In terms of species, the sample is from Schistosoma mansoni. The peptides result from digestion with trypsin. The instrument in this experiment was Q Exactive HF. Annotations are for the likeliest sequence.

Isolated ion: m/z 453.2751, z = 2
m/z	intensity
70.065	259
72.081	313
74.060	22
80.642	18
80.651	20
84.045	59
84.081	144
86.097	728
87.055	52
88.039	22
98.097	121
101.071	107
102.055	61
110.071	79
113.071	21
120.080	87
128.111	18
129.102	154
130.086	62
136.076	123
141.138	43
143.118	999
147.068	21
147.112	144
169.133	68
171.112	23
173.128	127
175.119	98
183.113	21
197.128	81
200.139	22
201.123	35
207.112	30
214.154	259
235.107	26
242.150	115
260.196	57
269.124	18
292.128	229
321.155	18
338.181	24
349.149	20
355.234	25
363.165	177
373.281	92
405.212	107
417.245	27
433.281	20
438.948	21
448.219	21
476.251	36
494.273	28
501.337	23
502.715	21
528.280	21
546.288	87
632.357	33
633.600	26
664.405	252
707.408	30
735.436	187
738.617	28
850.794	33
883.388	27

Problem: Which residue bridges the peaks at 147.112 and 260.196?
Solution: Subtraction gives 113.084, which matches the residue mass of leucine or isoleucine (L/I) (113.084).

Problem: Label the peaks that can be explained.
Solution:
| m/z | ion |
|---|---|
| 147.11 | y1 |
| 260.20 | y2 |
| 373.28 | y3 |
| 501.34 | y4 |
| 664.41 | y5 |
| 735.44 | y6 |
| 171.11 | b1 |
| 242.15 | b2 |
| 405.21 | b3 |
| 129.10 | y1-H2O |
| 130.09 | y1-NH3 |
| 143.12 | a1 |
| 214.15 | a2 |
| 207.11 | internal AY-CO |
| 235.11 | internal AY |
| 292.13 | internal YQ |
| 355.23 | internal QIL |
| 363.17 | internal AYQ |
| 476.25 | internal AYQI |
| 84.05 | Imm-Q-NH3 |
| 84.08 | Imm-K-NH3 |
| 86.10 | Imm-L/I |
| 101.07 | Imm-Q |
| 136.08 | Imm-Y |

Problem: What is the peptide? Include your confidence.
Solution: {"[Carbamidomethyl]-LAYQILK": "good"}

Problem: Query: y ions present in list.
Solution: y1, y2, y3, y4, y5 and y6.

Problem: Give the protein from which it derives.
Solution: Small ribosomal subunit protein eS19 (G4VR71), residues 133 to 139.

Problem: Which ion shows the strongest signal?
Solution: The peak at m/z 143.118 is a1: the first residue (L), charge 1+, minus CO.

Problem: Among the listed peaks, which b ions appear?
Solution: b1, b2 and b3.